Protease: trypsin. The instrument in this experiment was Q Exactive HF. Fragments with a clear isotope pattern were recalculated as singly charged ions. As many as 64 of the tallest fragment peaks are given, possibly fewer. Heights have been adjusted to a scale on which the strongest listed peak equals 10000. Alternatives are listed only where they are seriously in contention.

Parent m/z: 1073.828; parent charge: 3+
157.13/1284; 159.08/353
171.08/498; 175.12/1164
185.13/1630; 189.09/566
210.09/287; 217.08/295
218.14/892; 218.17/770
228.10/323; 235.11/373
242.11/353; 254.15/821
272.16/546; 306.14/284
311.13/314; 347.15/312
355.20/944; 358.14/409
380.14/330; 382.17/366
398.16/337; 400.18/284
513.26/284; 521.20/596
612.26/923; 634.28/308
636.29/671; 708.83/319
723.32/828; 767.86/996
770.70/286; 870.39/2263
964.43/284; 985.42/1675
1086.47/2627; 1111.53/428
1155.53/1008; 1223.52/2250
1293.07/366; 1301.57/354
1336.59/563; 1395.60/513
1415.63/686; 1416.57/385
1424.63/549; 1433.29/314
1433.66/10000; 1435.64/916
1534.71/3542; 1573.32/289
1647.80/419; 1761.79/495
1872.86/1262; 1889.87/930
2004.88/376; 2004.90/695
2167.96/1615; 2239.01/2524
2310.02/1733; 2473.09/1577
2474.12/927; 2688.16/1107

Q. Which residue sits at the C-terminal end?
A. Arginine, i.e. R.

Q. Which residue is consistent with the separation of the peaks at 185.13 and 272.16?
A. Between the peaks lies a gap of 87.03, matching serine (S), for which the residue mass is 87.03.

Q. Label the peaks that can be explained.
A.
175.12	y1 +R
636.29	y6
723.32	y7 +S
870.39	y8 +F
985.42	y9 +D
1086.47	y10 +T
1223.52	y11 +H
612.26	y11++
1336.59	y12 +L
1433.66	y13 +P
1534.71	y14 +T
767.86	y14++
1647.80	y15 +I
1889.87	y17 +QN
2004.90	y18 +D
2167.96	y19 +Y
2239.01	y20 +A
2310.02	y21 +A
1155.53	y21++
2473.09	y22 +Y
1301.57	y23++ +E
1395.60	y25++ +TS
185.13	b2 +LA
272.16	b3 +S
1415.63	y13-H2O
708.83	y13-NH3++
1872.86	y17-NH3
1293.07	y23-NH3++
254.15	b3-H2O
355.20	b4-H2O
513.26	b6-H2O
157.13	a2
159.08	int(AS)
171.08	int(ST-H2O)
189.09	int(ST)
217.08	int(SE)
235.11	int(YA)
306.14	int(YAA)
347.15	int(STGT)
358.14	int(DQN)
380.14	int(SEY)

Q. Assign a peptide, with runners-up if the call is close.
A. LASTGTSEYAAYDQNITPLHTDFSGSSTER (0.99)

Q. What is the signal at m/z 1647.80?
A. m/z 1647.80 = y15; the last 15 residues (ITPLHTDFSGSSTER), charge 1+.

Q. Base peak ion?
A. Ion y13 is the peak at m/z 1433.66: the last 13 residues (PLHTDFSGSSTER), charge 1+.

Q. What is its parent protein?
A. Integrator complex subunit 14 (INTS14, Q96SY0), residues 488 to 517.

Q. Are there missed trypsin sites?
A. There are none.